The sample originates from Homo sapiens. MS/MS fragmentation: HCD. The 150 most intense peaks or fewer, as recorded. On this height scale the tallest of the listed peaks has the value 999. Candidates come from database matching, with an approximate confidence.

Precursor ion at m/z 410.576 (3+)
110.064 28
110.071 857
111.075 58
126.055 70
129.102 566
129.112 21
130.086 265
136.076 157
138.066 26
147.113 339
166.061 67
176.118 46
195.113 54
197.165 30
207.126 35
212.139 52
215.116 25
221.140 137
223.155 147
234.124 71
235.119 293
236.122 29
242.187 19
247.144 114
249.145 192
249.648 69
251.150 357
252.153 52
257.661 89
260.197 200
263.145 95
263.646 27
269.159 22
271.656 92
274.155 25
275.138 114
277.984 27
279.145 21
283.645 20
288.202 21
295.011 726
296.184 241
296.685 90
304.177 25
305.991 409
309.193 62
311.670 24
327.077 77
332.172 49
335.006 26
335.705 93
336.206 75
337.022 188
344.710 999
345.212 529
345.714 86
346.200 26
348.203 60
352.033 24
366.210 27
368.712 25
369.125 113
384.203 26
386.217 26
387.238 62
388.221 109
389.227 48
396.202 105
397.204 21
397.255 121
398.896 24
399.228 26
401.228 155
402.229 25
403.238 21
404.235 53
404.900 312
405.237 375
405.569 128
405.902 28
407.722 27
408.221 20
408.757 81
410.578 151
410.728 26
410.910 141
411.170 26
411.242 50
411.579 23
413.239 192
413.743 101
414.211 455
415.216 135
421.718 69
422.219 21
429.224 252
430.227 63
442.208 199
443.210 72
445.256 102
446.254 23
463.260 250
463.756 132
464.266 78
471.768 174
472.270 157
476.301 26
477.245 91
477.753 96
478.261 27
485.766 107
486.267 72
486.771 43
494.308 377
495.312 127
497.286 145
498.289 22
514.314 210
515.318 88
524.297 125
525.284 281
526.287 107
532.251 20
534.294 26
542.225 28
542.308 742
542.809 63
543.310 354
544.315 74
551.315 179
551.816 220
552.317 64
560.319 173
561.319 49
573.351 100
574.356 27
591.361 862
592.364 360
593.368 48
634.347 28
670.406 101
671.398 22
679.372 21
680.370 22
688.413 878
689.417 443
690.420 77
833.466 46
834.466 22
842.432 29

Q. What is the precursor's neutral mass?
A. It comes to 1228.706 Da, via (m/z − 1.00728) × 3.

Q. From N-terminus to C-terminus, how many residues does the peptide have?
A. Residues: 10.

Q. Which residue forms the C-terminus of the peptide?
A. It is lysine (K).

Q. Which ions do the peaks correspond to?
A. 110.071 (immonium H); 111.075 (immonium H iso1); 129.102 (y1-H2O); 130.086 (y1-NH3); 136.076 (immonium Y); 147.113 (y1); 195.113 (internal-PP); 207.126 (internal-HP-CO); 223.155 (internal-LH-CO); 235.119 (internal-HP); 236.122 (internal-HP iso1); 242.187 (y2-H2O); 251.150 (internal-LH); 252.153 (internal-LH iso1); 260.197 (y2); 263.145 (b4-NH3^2); 263.646 (b4-NH3^2 iso1); 271.656 (b4^2); 274.155 (b2-H2O); 275.138 (b2-NH3); 296.184 (y5^2); 296.685 (y5^2 iso1); 311.670 (b5-NH3^2); 332.172 (internal-HPP); 344.710 (y6^2); 345.212 (y6^2 iso1); 345.714 (y6^2 iso2); 348.203 (internal-LHP); 368.712 (b6^2); 387.238 (b3-H2O); 388.221 (b3-NH3); 389.227 (b3-NH3 iso1); 397.255 (y3); 404.900 (precursor-NH3^3); 405.237 (precursor-NH3^3 iso1); 405.569 (precursor-NH3^3 iso2); 405.902 (precursor-NH3^3 iso3); 410.578 (precursor^3); 410.910 (precursor^3 iso1); 411.242 (precursor^3 iso2); 411.579 (precursor^3 iso3); 413.239 (y7^2); 413.743 (y7^2 iso1); 414.211 (internal-YLH); 415.216 (internal-YLH iso1); 429.224 (internal-HPPP); 430.227 (internal-HPPP iso1); 445.256 (internal-LHPP); 476.301 (y4-H2O); 485.766 (b8^2); 486.267 (b8^2 iso1); 486.771 (b8^2 iso2); 494.308 (y4); 495.312 (y4 iso1); 514.314 (a4); 515.318 (a4 iso1); 524.297 (b4-H2O); 525.284 (b4-NH3); 526.287 (b4-NH3 iso1); 542.308 (b4); 543.310 (b4 iso1); 544.315 (b4 iso2); 551.315 (y9^2); 551.816 (y9^2 iso1); 552.317 (y9^2 iso2); 591.361 (y5); 592.364 (y5 iso1); 593.368 (y5 iso2); 688.413 (y6); 689.417 (y6 iso1); 690.420 (y6 iso2); 833.466 (b7); 834.466 (b7 iso1)

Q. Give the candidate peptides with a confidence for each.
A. KYLHPPPHLK (high)

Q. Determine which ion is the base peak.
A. The signal at m/z 344.710 corresponds to y6^2, namely the last 6 residues (PPPHLK), charge 2+.

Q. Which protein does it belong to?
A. Muscleblind-like protein 1 (MBNL1, Q9NR56), residues 67 to 76; number of other genes with the same peptide: 1.

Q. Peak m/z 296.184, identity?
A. m/z 296.184, ion y5^2, the last 5 residues (PPHLK), charge 2+.

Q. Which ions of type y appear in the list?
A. y1, y2, y3, y4, y5, y6, y7 and y9.